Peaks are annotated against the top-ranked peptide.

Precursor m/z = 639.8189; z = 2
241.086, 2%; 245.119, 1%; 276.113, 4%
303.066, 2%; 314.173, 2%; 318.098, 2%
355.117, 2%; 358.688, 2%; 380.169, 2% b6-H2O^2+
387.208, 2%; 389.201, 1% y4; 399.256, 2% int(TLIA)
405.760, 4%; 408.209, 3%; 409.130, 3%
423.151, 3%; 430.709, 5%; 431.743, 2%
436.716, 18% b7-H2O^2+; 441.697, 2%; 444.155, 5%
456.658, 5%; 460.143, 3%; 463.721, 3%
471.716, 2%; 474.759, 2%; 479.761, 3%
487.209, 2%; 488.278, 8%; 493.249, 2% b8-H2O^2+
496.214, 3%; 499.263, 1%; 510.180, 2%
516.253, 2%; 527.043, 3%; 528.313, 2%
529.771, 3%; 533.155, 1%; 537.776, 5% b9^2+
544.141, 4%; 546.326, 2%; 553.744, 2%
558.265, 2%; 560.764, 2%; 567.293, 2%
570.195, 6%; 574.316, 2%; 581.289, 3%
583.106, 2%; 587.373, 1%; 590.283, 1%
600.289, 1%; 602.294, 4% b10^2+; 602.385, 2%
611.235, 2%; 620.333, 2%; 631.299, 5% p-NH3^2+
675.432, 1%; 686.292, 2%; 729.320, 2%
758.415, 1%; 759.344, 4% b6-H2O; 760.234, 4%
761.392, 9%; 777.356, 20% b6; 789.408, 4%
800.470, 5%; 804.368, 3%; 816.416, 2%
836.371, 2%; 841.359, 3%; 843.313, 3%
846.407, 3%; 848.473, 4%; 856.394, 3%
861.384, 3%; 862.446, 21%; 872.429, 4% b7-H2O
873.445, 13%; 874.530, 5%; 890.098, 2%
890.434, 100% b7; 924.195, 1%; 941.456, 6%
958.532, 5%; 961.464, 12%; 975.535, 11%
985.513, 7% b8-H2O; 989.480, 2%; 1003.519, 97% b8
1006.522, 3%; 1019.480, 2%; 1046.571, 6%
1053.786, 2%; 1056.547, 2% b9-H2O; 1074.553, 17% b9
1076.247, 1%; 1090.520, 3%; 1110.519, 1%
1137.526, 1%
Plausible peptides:
* ENERFTLIAEG (high)
Modified residues: none | Elemental formula: C55H87N15O20 | Precursor error: -1.5 ppm | Observed mass: 1277.623 Da | Cleavage: one end was not made by the enzyme | Order taken from the database: E1-T6

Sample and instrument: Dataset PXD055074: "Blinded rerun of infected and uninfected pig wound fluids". Species of origin: Sus scrofa domesticus. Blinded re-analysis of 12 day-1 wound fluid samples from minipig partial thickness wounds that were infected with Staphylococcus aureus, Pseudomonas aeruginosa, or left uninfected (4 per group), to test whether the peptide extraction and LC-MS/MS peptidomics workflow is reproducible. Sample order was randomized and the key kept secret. Sample conditions: material: wound fluid from dressing; time: 24 hours post infection (day 1); extract: endogenous peptides (30 kDa filtrate). The peptides come from proteins digested with trypsin. The instrument was timsTOF HT.